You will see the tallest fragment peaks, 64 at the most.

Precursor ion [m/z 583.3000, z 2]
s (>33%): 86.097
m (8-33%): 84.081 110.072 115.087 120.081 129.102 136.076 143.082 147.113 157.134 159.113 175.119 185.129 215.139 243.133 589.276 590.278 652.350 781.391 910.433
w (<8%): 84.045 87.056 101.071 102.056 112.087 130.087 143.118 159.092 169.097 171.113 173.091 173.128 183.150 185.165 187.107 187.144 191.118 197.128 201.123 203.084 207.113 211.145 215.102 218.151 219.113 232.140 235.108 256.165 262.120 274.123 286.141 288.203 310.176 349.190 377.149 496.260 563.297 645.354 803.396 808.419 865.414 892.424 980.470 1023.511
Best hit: AALEEGVFMAK (confidence 0.99)
Modified residues: none | Calculated mass: 1164.5849 Da | Share of listed intensity explained: 63% | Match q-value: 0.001 | Protein: 6-phosphofructokinase (pfkB, Q1D9T1) | Protein positions: 175-185 | Stretches of unproven order: G6-V7
Fragment assignments: 84.045 = imm. E-H2O, 84.081 = imm. K-NH3, 86.097 = imm. L/I, 102.056 = imm. E, 115.087 = a2, 120.081 = imm. F, 129.102 = y1-H2O, 130.087 = y1-NH3, 143.082 = b2, 147.113 = y1, 157.134 = internal-AL-CO, 185.129 = internal-AL, 201.123 = y2-NH3, 203.084 = internal-MA, 215.139 = internal-LE-CO, 218.151 = y2, 243.133 = internal-LE, 256.165 = b3, 286.141 = internal-EGV, 349.190 = y3, 496.260 = y4, 652.350 = y6, 781.391 = y7, 892.424 = y8-H2O, 910.433 = y8, 1023.511 = y9

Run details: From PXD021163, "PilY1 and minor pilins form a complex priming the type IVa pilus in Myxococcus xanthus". Sample origin: Myxococcus xanthus DK 1622. Sample details: strain: DK1622 derivative. Proteins were digested with trypsin. Instrument for these spectra: Q Exactive.